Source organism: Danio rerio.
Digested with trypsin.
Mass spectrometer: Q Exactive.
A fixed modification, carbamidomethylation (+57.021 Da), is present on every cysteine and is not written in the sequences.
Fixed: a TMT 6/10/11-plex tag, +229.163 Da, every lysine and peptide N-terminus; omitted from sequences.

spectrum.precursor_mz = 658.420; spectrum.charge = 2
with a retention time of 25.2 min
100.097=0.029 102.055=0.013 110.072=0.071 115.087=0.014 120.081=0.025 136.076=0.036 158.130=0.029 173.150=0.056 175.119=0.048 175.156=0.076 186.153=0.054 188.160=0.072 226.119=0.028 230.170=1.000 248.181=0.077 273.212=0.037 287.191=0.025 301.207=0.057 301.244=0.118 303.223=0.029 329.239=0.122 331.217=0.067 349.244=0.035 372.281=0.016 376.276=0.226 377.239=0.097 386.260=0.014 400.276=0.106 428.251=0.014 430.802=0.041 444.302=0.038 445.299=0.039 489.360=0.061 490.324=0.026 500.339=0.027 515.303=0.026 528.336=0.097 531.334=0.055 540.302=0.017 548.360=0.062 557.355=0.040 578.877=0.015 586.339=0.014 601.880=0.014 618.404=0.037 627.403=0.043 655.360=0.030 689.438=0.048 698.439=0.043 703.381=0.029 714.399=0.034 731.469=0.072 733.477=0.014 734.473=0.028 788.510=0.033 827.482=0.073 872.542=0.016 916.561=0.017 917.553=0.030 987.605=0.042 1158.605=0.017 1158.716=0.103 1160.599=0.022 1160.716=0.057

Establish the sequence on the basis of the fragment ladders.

Neutral mass 1314.825 Da (precursor m/z 658.420, 2+).

Here is the y series, read from the C-terminus and starting from water plus a proton (19.018):
y1 376.276: +357.258 = K(+229.16)
y2 489.360: +113.084 = L/I
y3 618.404: +129.044 = E
y4 689.438: +71.034 = A
y5 788.510: +99.072 = V
y6 916.561: +128.051 = Q
y7 987.605: +71.044 = A
Delta (MH+ - last y): 328.23 = V with the terminal +229.16

Series: b; read from: N-terminus; start: a proton (1.007):
b1 329.239: +328.232 = V with the terminal +229.16
b2 400.276: +71.037 = A
b3 528.336: +128.060 = Q
b4 627.403: +99.067 = V
b5 698.439: +71.036 = A
b6 827.482: +129.043 = E
From the last b ion up to MH+ less water: 470.34 = a gap, perhaps K(+229.16) + L/I

Matched to VAQVAEIK, 1314.828 Da calc. Note that the steps do not separate L from I.

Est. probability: 99%
Annotation: 376.276 = y1 +K, 489.360 = y2 +I, 618.404 = y3 +E, 689.438 = y4 +A, 788.510 = y5 +V, 916.561 = y6 +Q, 987.605 = y7 +A, 329.239 = b1 +V, 400.276 = b2 +A, 528.336 = b3 +Q, 627.403 = b4 +V, 698.439 = b5 +A, 827.482 = b6 +E, 301.244 = a1, 372.281 = a2, 500.339 = a3, 102.055 = imm. E, 230.170 = cleaved tag